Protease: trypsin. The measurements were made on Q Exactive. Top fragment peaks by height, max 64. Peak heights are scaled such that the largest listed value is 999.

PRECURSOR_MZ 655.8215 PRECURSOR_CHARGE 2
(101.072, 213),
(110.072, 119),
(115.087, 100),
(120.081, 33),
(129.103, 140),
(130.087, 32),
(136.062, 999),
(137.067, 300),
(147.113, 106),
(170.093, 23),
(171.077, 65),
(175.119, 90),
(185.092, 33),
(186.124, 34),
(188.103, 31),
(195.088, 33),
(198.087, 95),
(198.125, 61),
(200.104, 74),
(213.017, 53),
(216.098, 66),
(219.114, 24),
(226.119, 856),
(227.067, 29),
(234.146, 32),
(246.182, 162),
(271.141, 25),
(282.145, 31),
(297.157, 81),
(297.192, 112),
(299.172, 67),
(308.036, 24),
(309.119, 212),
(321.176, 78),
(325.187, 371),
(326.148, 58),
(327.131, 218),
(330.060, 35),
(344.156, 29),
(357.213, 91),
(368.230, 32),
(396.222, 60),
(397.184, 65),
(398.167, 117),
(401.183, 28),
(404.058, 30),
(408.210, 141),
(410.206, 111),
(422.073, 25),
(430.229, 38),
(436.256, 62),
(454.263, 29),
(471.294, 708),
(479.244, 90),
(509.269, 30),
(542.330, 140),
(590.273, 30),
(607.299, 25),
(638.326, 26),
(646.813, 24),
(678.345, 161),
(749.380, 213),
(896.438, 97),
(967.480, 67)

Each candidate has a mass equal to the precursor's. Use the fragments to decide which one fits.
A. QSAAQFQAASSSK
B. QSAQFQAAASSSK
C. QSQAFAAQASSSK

QSQAFAAQASSSK (C). Matched b and y ions per candidate: 7 for A, 8 for B and 12 for C.

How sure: confident
Peak identities:
147.113 → y1
234.146 → y2
321.176 → y3
408.210 → y4
479.244 → y5
607.299 → y6
678.345 → y7
749.380 → y8
896.438 → y9
967.480 → y10
216.098 → b2
344.156 → b3
129.103 → y1-H2O
130.087 → y1-NH3
590.273 → y6-NH3
198.087 → b2-H2O
326.148 → b3-H2O
327.131 → b3-NH3
397.184 → b4-H2O
398.167 → b4-NH3
101.072 → a1
188.103 → a2
646.813 → prec-H2O++
271.141 → internal AAQ
120.081 → imm. F